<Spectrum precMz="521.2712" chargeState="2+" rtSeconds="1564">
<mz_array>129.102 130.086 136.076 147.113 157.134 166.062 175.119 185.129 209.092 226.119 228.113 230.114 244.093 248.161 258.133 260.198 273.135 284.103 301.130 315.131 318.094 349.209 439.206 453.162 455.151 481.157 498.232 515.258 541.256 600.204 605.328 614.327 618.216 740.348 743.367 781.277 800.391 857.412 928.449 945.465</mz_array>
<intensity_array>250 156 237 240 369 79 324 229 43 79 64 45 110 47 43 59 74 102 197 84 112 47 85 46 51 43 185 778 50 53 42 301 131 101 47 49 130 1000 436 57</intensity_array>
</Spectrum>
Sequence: LAGGEVPQDR
Match confidence: 99%
Competing matches: nothing close
Modifications: none | Mass error: +2.7 ppm | Matched intensity: 62% | Taxon: Homo sapiens | Measured neutral mass: 1040.528 Da
Matched peaks:
m/z 157.134: a2
m/z 175.119: y1
m/z 185.129: b2
m/z 226.119: internal PQ
m/z 244.093: internal QD
m/z 315.131: internal AGGE
m/z 498.232: y4-NH3
m/z 515.258: y4
m/z 614.327: y5
m/z 743.367: y6
m/z 800.391: y7
m/z 857.412: y8
m/z 928.449: y9

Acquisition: The sample comes from Homo sapiens. Sample details: clinical group: histologically normal; time: fetal; material: liver; extract: basic reversed-phase peptide fractionation; method: basic reversed-phase fractionation, LTQ Orbitrap Elite; fraction: 04. Proteolysis: trypsin. MS/MS fragmentation: HCD.